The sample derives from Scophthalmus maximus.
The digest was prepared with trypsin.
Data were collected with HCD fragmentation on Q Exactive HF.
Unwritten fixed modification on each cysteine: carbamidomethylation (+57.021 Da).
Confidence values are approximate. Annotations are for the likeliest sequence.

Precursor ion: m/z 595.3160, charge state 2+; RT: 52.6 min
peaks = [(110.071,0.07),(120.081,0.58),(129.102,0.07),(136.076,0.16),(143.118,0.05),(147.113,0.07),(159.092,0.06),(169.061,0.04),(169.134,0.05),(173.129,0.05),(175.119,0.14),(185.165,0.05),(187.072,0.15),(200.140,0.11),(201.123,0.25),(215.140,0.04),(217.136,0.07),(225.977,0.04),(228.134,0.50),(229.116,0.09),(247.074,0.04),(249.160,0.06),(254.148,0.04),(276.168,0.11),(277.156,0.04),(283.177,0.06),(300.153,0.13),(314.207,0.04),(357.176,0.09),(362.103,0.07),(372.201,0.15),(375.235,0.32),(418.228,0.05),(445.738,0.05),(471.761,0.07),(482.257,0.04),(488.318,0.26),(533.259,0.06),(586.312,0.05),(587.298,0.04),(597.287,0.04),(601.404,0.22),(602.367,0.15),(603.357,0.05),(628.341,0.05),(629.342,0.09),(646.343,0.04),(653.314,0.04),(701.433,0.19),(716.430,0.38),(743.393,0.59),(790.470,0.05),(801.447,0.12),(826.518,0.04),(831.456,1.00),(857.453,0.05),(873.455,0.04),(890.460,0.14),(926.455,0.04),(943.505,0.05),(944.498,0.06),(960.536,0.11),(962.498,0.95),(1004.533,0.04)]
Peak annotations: y1 (175.119); y2 (276.168); y3 (375.235); y4 (488.318); y5 (601.404); y6 (716.430); y7 (831.456); y8 (962.498); b3 (228.134); a3 (200.140); prec-H2O++ (586.312); int(VT-CO) (173.129); int(VT) (201.123); int(MD) (247.074); int(IVT) (314.207); int(MDD) (362.103)
Peptide: GGIMDDLIVTR (99%)
Modified residues: none
Theoretical neutral mass: 1188.6173 Da
Precursor error: +0.2 ppm
Intensity explained: 50%
Backbone bonds with an ion: 8 of 10
Neutral mass: 1188.617 Da